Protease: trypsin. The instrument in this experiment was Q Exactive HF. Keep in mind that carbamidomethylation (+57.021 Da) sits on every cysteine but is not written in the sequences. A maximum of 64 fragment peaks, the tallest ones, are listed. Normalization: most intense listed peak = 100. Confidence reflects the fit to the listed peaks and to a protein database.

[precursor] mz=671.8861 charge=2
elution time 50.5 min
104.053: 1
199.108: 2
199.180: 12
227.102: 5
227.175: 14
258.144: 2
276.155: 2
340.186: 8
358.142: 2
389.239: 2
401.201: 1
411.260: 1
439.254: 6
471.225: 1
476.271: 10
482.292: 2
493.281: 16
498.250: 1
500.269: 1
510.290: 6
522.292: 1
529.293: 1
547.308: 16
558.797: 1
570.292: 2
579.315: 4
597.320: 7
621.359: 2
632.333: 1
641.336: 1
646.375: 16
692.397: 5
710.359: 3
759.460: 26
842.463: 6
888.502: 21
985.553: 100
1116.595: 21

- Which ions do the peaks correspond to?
  104.053 imm(M), 199.108 PE-CO internal, 199.180 a2, 227.102 PE internal, 227.175 b2, 258.144 y2-H2O, 276.155 y2, 340.186 PEL internal, 358.142 MPE internal, 389.239 y3, 401.201 ASIE internal, 439.254 PELV internal, 471.225 LMPE internal, 476.271 y4, 493.281 y9^2+, 510.290 PELVA internal, 529.293 y5-H2O, 547.308 y5, 558.797 y10^2+, 597.320 PELVAS internal, 646.375 y6, 759.460 y7, 888.502 y8, 985.553 y9, 1116.595 y10

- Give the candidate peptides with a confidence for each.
  LLMPELVASIEK, 0.99

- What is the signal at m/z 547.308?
  What appears at m/z 547.308 is y5, namely the last 5 residues (ASIEK), charge 1+.